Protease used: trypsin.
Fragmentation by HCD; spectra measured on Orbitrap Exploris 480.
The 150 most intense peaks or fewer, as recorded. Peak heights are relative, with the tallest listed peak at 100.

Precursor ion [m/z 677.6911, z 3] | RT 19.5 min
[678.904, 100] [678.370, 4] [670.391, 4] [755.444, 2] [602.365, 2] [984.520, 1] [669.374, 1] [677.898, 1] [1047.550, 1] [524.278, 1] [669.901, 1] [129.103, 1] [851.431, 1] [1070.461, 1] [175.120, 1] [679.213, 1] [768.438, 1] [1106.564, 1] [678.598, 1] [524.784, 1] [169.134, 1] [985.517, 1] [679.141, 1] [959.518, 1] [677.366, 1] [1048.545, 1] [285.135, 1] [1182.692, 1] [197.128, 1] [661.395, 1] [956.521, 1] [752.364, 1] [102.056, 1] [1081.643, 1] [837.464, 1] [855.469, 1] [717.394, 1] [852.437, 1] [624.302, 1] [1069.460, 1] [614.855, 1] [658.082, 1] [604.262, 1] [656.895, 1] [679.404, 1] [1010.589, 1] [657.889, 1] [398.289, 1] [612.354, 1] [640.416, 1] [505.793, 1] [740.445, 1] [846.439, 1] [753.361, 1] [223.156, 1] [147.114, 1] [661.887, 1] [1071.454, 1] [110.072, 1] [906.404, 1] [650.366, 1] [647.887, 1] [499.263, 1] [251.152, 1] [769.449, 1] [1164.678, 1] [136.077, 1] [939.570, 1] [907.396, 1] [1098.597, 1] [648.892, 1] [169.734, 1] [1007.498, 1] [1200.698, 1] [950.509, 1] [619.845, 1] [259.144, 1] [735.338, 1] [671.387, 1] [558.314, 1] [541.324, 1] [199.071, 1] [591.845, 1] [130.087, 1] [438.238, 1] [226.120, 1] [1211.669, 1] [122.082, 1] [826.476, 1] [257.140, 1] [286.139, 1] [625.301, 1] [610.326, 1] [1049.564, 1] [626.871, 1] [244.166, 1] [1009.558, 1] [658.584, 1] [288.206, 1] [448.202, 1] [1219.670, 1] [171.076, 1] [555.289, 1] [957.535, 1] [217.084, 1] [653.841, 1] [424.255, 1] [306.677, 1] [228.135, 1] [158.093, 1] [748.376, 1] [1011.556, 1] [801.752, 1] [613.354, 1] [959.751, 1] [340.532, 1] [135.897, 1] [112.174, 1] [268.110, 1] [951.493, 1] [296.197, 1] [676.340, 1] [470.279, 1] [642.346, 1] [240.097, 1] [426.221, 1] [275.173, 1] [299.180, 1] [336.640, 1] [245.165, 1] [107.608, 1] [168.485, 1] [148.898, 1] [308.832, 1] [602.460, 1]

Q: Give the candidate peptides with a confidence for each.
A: RVNELGVSEPVVQADYQK (0.99)

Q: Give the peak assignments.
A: E immonium at 102.056 | y1-H2O at 129.103 | y1-NH3 at 130.087 | Y immonium at 136.077 | y1 at 147.114 | y2 at 275.173 | int. PVV at 296.197 | b5++ at 306.677 | int. PVVQ at 424.255 | y7++ at 426.221 | y3 at 438.238 | b4 at 499.263 | y9++ at 524.278 | y9++ M+1 at 524.784 | int. PVVQAD at 610.326 | b5 at 612.354 | b5 M+1 at 613.354 | y5 at 624.302 | y5 M+1 at 625.301 | b6 at 669.374 | y6-NH3 at 735.338 | a7 at 740.445 | y6 at 752.364 | b7 at 768.438 | b7 M+1 at 769.449 | b8-H2O at 837.464 | y7 at 851.431 | y7 M+1 at 852.437 | b8 at 855.469 | y8 at 950.509 | a9 at 956.521 | b9 at 984.520 | b9 M+1 at 985.517 | y9 at 1047.550 | y9 M+1 at 1048.545

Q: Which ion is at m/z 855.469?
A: The identity of the m/z 855.469 peak is b8: the first 8 residues (RVNELGVS), charge 1+.